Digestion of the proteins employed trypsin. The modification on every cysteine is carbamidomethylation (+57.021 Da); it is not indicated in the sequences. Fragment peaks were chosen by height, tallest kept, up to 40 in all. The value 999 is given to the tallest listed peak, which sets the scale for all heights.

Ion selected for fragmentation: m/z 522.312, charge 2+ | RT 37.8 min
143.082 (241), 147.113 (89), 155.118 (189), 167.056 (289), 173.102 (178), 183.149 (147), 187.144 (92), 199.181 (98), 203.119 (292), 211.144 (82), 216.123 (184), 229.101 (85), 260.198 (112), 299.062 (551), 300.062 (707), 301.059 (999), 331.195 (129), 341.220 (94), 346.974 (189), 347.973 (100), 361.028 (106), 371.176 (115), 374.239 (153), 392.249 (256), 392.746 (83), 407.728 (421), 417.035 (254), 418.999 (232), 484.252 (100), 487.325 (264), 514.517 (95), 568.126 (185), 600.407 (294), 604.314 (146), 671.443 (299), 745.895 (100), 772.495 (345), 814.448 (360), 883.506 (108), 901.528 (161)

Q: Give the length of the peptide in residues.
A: Residues: 10.

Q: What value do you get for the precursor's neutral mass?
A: By the relation M = (m/z − 1.00728) × 2, M is 1042.609 Da.

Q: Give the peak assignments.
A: 143.08 b2 | 147.11 y1 | 260.20 y2 | 341.22 internal LLN | 374.24 y3 | 487.33 y4 | 600.41 y5 | 671.44 y6 | 772.50 y7 | 901.53 y8

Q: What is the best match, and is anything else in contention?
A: AAETALLNLK
Probability: 0.90